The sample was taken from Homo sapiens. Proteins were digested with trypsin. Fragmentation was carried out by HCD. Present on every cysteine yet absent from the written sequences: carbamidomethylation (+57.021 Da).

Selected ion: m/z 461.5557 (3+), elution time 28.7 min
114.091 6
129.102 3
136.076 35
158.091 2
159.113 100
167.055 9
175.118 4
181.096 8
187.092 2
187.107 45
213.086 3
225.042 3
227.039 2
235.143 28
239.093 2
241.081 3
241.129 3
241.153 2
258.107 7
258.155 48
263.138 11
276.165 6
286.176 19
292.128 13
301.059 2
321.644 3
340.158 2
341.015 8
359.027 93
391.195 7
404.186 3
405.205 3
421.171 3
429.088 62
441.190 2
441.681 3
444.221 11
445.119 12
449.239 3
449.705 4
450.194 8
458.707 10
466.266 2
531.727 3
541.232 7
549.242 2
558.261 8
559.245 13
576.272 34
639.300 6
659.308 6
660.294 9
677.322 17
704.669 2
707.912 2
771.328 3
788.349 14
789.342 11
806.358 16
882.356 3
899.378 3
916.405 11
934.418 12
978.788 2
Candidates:
1. SVVYQETNGETR 99%
Precursor error: -1.5 ppm; Intensity explained: 65%; Cleavages seen: 9 of 11; Organism: Homo sapiens; Precursor neutral mass: 1381.645 Da
Identified fragments:
y1+ +R 175.118
y2+ +T 276.165
y3+ +E 405.205
y5+ +NG 576.272
y6+ +T 677.322
y7+ +E 806.358
y8+ +Q 934.418
y9++ +Y 549.242
b2+ +SV 187.107
b3+ +V 286.176
b4+ +Y 449.239
y1-NH3+ 158.091
y2-H2O+ 258.155
y4-H2O+ 444.221
y5-H2O+ 558.261
y5-NH3+ 559.245
y6-H2O+ 659.308
y6-NH3+ 660.294
y7-H2O+ 788.349
y7-NH3+ 789.342
y8-H2O+ 916.405
y8-H2O++ 458.707
y11-H2O++ 639.300
a2+ 159.113
internal VY-CO 235.143
internal QE 258.107
internal VY 263.138
internal YQ 292.128
internal VYQ 391.195
internal YQE 421.171
imm. Y 136.076